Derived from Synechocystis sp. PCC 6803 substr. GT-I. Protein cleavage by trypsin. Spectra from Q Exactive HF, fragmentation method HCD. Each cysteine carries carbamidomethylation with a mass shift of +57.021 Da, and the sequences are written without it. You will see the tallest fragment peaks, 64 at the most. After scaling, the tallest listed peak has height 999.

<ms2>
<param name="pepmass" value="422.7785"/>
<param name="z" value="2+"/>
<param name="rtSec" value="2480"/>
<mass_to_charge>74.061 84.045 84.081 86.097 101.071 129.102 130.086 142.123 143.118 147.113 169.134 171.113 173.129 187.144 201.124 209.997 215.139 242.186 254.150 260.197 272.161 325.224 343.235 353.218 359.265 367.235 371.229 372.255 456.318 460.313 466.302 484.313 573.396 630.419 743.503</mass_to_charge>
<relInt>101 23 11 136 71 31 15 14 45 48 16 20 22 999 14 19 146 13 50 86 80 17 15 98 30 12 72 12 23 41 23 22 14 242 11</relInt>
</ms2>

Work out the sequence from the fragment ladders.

The precursor m/z of 422.7785 at charge 2+ translates to a neutral mass of 843.542 Da.

y ladder, read from the C-terminal end, beginning with water plus a proton (19.018):
y1 147.113: +128.095 = K
y2 260.197: +113.084 = L/I
y3 359.265: +99.068 = V
y4 460.313: +101.048 = T
y5 573.396: +113.083 = L/I
y6 630.419: +57.023 = G
y7 743.503: +113.084 = L/I
Gap from the last y ion to MH+: 101.05 = T

The b series goes from the N-terminus, and its starting value is a proton (1.007):
b2 215.139: +214.132 = a gap that may be L/I + T (this step gives no order)
b3 272.161: +57.022 = G

Peptide matched to the spectrum: TLGLTVLK, computed mass 843.543 Da. The mass differences alone cannot distinguish L from I.

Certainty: 0.99
Assigned peaks:
147.113: y1
260.197: y2
359.265: y3
460.313: y4
573.396: y5
630.419: y6
743.503: y7
372.255: y7^2+
215.139: b2
272.161: b3
129.102: y1-H2O
130.086: y1-NH3
242.186: y2-H2O
254.150: b3-H2O
367.235: b4-H2O
74.061: a1
187.144: a2
143.118: LG-CO internal
171.113: LG internal
173.129: TV-CO internal
201.124: TV internal
371.229: GLTV internal
84.081: imm(K-NH3)
86.097: imm(L/I)